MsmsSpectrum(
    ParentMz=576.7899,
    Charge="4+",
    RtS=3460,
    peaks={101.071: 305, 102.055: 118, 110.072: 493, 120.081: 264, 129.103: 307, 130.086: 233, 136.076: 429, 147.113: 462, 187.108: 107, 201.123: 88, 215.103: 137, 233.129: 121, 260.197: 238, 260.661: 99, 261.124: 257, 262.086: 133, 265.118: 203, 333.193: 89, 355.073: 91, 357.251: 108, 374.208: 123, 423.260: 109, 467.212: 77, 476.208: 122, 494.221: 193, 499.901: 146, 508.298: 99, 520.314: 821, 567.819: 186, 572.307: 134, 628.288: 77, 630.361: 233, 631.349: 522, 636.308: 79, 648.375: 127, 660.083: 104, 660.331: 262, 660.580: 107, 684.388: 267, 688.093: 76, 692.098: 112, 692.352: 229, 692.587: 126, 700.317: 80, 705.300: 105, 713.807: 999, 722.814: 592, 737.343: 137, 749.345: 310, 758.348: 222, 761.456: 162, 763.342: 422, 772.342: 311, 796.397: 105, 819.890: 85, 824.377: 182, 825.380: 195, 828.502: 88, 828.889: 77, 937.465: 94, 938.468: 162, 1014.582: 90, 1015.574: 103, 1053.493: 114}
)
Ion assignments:
y1+ +K 147.113
y2+ +L 260.197
y3+ +Y 423.260
y4+ +P 520.314
y4++ 260.661
y5+ +Q 648.375
y6+ +L 761.456
b5+ 705.300
b12++ 722.814
b13++ +V 772.342
b14++ +L 828.889
y1-H2O+ 129.103
y1-NH3+ 130.086
y5-NH3+ 631.349
b12-H2O++ 713.807
b13-H2O++ 763.342
b14-H2O++ 819.890
a1+ 102.055
a2+ 265.118
internal-PY-CO 233.129
internal-PY 261.124
internal-PYL 374.208
Imm-Q 101.071
Imm-H 110.072
Imm-F 120.081
Imm-Y 136.076
Candidate: EYFQHARTHCGNVLQPYLK (confidence 0.90)
Modified residues: none | Chemical formula: C104H154N30O28S | Precursor error: +1.5 ppm | Intensity explained: 60% | Source protein: Phytanoyl-CoA hydroxylase-interacting protein (Phyhip, Q8K0S0) | Position in protein: 147-165 | Precursor neutral mass: 2303.130 Da

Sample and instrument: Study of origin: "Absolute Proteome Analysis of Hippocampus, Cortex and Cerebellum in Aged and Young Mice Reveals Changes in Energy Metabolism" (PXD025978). Organism: Mus musculus. Protease for the digest: trypsin. Measured on Q Exactive HF (HCD).